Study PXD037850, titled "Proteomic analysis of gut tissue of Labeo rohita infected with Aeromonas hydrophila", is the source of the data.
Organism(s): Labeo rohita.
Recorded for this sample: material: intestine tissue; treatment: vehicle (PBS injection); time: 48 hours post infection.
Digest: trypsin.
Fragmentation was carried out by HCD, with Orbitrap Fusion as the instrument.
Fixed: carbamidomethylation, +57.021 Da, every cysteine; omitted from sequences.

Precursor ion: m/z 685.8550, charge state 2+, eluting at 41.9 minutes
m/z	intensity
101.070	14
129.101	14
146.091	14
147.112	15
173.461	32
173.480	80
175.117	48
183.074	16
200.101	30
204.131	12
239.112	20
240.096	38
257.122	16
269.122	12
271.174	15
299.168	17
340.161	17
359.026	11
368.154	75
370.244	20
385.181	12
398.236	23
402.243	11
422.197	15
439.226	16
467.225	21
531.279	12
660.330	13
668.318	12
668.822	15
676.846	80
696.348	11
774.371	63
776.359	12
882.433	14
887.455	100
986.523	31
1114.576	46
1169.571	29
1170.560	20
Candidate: QQQVLNEENLR
Estimated probability: 0.99
Elemental formula: C56H95N19O21
Precursor mass error: +0.3 ppm
Matched intensity: 57%
Bond coverage: 8 of 10
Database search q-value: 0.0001
Protein match: ATPase family AAA domain-containing 3A (ROHU_008115, A0A498MCP4)
Neutral mass: 1369.695 Da
Annotation: a_1 at 101.070, y_1 at 175.117, b_2-H2O at 239.112, b_2-NH3 at 240.096, b_2 at 257.122, y_2-NH3 at 271.174, b_3-NH3 at 368.154, b_3 at 385.181, y_3 at 402.243, b_4-NH3 at 467.225, y_4 at 531.279, y_5 at 660.330, precursor-H2O^2 at 676.846, y_6 at 774.371, y_7 at 887.455, y_8 at 986.523, y_9 at 1114.576